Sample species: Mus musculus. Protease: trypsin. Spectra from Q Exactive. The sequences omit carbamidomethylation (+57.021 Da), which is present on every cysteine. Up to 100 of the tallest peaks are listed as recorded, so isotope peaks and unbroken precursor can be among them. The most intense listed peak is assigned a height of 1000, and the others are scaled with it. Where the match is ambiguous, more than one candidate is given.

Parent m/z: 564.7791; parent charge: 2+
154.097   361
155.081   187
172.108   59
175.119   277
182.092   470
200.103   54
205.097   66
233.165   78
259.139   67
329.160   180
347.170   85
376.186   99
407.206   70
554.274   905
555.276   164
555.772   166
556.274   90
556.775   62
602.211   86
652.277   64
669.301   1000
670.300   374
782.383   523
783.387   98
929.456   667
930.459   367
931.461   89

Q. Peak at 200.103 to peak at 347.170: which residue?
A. A residue mass of 147.068, that of phenylalanine (F), matches the observed gap of 147.067.

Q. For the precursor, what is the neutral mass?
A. 1127.544 Da = 2 × (m/z − 1.00728).

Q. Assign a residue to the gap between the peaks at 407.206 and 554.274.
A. The gap comes to 147.068. The residue that fits is phenylalanine (F), residue mass 147.068.

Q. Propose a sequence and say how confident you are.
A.
1. QAFIDFMTR: 0.99

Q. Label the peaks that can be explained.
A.
669.301: y5+
554.274: y4+
929.456: y7+
782.383: y6+
182.092: b2-H2O+
670.300: y5+ 13C
930.459: y7+ 13C
175.119: y1+
329.160: b3-H2O+
555.772: p-H2O++
555.276: y4+ 13C
376.186: int FID
783.387: y6+ 13C
556.274: p-H2O++ 13C
931.461: y7+ 13C2
347.170: b3+
407.206: y3+
259.139: y2-NH3+
652.277: y5-NH3+
556.775: p-H2O++ 13C2
172.108: a2+
200.103: b2+

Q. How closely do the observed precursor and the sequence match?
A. The expected m/z is 564.7790, making the error +0.2 ppm.

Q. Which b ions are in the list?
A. b2 and b3.

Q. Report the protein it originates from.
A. Alpha-actinin-3 (Actn3, O88990), residues 818 to 826.

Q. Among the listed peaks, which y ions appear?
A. y1, y3, y4, y5, y6 and y7.